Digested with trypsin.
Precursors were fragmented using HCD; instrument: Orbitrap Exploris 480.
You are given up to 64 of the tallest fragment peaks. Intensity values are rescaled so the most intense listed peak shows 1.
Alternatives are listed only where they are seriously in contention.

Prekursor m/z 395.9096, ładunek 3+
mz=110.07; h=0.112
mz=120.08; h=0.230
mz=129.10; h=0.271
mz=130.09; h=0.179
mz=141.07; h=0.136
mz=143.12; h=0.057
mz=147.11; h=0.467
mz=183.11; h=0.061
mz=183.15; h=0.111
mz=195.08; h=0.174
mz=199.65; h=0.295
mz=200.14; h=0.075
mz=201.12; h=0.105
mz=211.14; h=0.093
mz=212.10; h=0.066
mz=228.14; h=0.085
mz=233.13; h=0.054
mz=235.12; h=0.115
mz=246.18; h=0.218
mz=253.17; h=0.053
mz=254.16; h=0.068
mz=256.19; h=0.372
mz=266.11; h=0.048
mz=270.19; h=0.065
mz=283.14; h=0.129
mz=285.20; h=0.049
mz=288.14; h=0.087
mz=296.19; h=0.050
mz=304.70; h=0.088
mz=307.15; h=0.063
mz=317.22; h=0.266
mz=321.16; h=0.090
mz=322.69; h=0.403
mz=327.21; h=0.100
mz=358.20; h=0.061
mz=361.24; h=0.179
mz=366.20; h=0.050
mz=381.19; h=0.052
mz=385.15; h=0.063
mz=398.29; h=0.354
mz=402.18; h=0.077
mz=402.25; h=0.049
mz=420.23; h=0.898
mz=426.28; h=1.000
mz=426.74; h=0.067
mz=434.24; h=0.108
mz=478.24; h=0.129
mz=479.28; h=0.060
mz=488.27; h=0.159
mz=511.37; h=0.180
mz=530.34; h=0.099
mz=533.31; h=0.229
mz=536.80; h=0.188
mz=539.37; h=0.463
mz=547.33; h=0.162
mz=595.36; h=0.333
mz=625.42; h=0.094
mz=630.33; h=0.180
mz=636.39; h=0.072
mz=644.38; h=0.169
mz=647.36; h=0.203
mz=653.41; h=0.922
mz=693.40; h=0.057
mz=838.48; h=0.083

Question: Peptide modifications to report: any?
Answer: No, none to report.

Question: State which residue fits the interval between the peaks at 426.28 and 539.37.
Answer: The distance between the peaks is 113.09, which fits the residue mass of leucine or isoleucine (L/I), 113.08.

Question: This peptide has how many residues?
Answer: 11 residues long.

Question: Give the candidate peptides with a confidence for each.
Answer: {"LRGVLNICAVK": "firm, 99%"}

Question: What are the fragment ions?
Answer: 426.28 b4 | 653.41 b6 | 420.23 y4 | 147.11 y1 | 539.37 b5 | 398.29 a4 | 129.10 y1-H2O | 317.22 y3 | 533.31 y5 | 246.18 y2 | 647.36 y6 | 511.37 a5 | 630.33 y6-NH3 | 130.09 y1-NH3 | 327.21 b3 | 625.42 a6 | 288.14 int ICA | 228.14 int LN | 402.18 int NICA | 200.14 int LN-CO | 636.39 b6-NH3 | 426.74 b8-NH3 2+ | 270.19 b2 | 253.17 b2-NH3

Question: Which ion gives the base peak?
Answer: m/z: 426.28 | Ion: b4 | Description: the first 4 residues (LRGV), charge 1+